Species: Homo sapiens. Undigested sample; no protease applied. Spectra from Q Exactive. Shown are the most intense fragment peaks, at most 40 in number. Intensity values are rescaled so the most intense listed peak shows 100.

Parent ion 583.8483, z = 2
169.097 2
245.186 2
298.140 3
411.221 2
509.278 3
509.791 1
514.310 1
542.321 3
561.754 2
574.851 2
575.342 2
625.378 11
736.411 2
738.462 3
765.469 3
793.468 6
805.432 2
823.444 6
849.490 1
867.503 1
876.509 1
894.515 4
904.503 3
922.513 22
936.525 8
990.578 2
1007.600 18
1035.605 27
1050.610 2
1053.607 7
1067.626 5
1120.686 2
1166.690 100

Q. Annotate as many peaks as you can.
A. 245.186 = y2, 298.140 = int. PAE, 411.221 = int. PAEL, 509.791 = b10-NH3^2, 542.321 = y5, 574.851 = p-H2O^2, 575.342 = p-NH3^2, 625.378 = b6, 765.469 = a8, 793.468 = b8, 894.515 = a9, 904.503 = b9-H2O, 922.513 = b9, 1007.600 = a10, 1035.605 = b10, 1050.610 = y10-NH3, 1067.626 = y10, 1166.690 = p

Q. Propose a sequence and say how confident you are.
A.
  VPRSGKPAELL (99%)